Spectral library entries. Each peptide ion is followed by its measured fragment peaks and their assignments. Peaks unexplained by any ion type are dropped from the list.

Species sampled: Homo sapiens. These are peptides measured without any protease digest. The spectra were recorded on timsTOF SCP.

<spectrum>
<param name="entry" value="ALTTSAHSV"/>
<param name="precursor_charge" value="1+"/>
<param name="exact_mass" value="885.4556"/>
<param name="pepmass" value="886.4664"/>
<peak_mz>342.181 383.173 500.248 527.277 545.293 654.360 664.335 682.356 702.344 751.379 769.386 815.417 868.454</peak_mz>
<ab>36 4 14 11 12 21 6 100 9 10 33 9 56</ab>
<label>"y3" "internal SAHS" "y5" "b6-H2O" "b6" "a7" "b7-H2O" "b7" "y7" "b8-H2O" "b8" "y8" "precursor-H2O"</label>
</spectrum>
Confidence: 99%

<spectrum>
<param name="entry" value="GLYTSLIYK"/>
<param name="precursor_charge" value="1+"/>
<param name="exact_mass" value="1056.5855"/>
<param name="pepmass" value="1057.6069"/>
<peak_mz>277.159 310.178 378.207 417.219 423.261 435.227 494.268 504.246 522.258 605.367 607.349 617.330 623.379 635.342 720.437 724.428 730.417 748.429 887.489</peak_mz>
<ab>5 17 9 7 34 40 8 77 15 6 37 100 25 62 17 37 6 19 6</ab>
<label>"internal LY" "y2" "internal LYT" "b4-H2O" "y3" "b4" "a5" "b5-H2O" "b5" "y5-H2O" "a6" "b6-H2O" "y5" "b6" "a7" "y6" "b7-H2O" "b7" "y7"</label>
</spectrum>
Confidence: 99%

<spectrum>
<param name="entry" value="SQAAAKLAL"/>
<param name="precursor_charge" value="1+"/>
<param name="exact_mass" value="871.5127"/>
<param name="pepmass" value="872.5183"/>
<peak_mz>287.133 358.174 429.213 444.319 515.356 557.303 558.314 586.399 642.397 652.377 670.390 723.407 741.428</peak_mz>
<ab>3 30 37 14 12 12 5 3 15 17 100 2 68</ab>
<label>"b3" "b4" "b5" "y4" "y5" "b6" "b6 M+1" "y6" "a7" "b7-H2O" "b7" "b8-H2O" "b8"</label>
</spectrum>
Confidence: 99%

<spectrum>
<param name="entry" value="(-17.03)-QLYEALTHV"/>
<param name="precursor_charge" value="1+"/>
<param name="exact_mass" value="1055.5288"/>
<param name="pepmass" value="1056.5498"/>
<peak_mz>255.148 293.116 356.196 364.155 388.193 389.190 423.243 469.284 489.237 517.230 540.312 588.267 651.349 669.357 701.352 784.391 802.403 911.469 921.453 939.468 1038.536</peak_mz>
<ab>21 14 57 13 23 8 5 16 8 66 33 100 5 12 33 21 30 15 25 15 33</ab>
<label>"y2" "internal YE" "y3" "internal YEA" "b3" "b3 M+1" "internal ALTH" "y4" "a4" "b4" "y5" "b5" "y6-H2O" "y6" "b6" "b7-H2O" "b7" "a8" "b8-H2O" "b8" "precursor-H2O"</label>
</spectrum>
Confidence: 99%

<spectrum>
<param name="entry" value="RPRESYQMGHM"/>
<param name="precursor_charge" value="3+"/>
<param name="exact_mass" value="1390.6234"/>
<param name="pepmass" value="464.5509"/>
<peak_mz>609.309 889.475 917.467 1020.515 1048.502 1088.504 1214.586 1235.532 1242.582 1391.637</peak_mz>
<ab>1 2 4 2 2 1 12 1 15 100</ab>
<label>"b5-NH3" "a7" "b7" "a8" "b8" "b9-NH3" "a10" "y10" "b10" "precursor"</label>
</spectrum>
Confidence: 99%

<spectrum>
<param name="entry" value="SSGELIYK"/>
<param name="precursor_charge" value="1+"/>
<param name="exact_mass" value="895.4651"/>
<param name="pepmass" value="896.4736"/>
<peak_mz>227.178 292.171 310.179 333.139 343.128 361.133 387.190 423.261 446.228 456.210 474.219 536.345 559.310 569.290 587.308 665.393 722.402 732.360 750.365 809.446 878.457</peak_mz>
<ab>3 3 18 3 9 13 7 32 18 22 100 28 29 25 57 10 9 7 12 5 7</ab>
<label>"internal LI" "y2-H2O" "y2" "a4" "b4-H2O" "b4" "internal SGEL" "y3" "a5" "b5-H2O" "b5" "y4" "a6" "b6-H2O" "b6" "y5" "y6" "b7-H2O" "b7" "y7" "precursor-H2O"</label>
</spectrum>
Confidence: 99%